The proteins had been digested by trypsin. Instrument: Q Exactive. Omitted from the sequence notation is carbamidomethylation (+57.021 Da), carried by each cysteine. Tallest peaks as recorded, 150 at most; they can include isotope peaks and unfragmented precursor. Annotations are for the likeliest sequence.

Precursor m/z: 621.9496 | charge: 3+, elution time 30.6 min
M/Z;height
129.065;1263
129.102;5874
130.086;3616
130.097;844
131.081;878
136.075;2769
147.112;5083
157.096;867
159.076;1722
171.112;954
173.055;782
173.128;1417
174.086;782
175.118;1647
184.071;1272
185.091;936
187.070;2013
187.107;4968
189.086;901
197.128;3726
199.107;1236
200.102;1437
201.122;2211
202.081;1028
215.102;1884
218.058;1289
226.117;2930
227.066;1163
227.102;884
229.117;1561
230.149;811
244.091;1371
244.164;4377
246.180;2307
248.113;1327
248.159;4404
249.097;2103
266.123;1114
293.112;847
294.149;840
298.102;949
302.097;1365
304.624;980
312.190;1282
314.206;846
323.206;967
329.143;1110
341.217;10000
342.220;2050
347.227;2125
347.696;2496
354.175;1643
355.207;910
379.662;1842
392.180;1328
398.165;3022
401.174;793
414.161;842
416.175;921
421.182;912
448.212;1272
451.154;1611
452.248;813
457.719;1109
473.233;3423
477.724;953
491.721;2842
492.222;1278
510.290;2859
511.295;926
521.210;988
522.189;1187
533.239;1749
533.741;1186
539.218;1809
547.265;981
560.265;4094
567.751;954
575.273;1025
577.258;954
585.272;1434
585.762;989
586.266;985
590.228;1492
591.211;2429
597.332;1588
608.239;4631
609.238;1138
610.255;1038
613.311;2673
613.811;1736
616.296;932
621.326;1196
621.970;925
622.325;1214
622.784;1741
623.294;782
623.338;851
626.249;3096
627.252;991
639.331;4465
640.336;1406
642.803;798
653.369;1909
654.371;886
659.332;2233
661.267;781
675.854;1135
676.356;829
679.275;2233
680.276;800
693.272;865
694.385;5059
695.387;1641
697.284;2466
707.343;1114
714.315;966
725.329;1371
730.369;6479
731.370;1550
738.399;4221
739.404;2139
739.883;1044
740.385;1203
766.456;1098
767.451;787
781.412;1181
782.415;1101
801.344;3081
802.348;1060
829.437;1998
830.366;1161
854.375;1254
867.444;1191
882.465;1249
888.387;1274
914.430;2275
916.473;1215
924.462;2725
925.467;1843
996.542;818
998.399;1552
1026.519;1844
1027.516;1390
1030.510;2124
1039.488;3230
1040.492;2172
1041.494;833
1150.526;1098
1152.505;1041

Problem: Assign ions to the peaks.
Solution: y1 +K at 147.112; y2 +T at 248.159; y3 +V at 347.227; y4 +Y at 510.290; y5 +E at 639.331; y6 +V at 738.399; y7 +E at 867.444; y8 +G at 924.462; y9 +D at 1039.488; b2 +QH at 266.123; b5 +SDA at 539.218; b6 +S at 626.249; b7 +A at 697.284; y1-H2O at 129.102; y1-NH3 at 130.086; y2-H2O at 230.149; y10-NH3 at 1150.526; y10-H2O²⁺ at 575.273; b2-H2O at 248.113; b2-NH3 at 249.097; b4-NH3 at 451.154; b5-H2O at 521.210; b5-NH3 at 522.189; b6-H2O at 608.239; b6-H2O²⁺ at 304.624; b7-H2O at 679.275; int. DGE at 302.097; int. VEY at 392.180; Imm-Y at 136.075; y4 isotope at 511.295; b6-H2O isotope at 609.238; b6 isotope at 627.252; y5 isotope at 640.336; b7-H2O isotope at 680.276; y6 isotope at 739.404; y8 isotope at 925.467; y9 isotope at 1040.492; y9 2nd isotope at 1041.494

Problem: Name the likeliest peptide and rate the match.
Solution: {"QHSDASAQDGEVEYVTK": 0.99}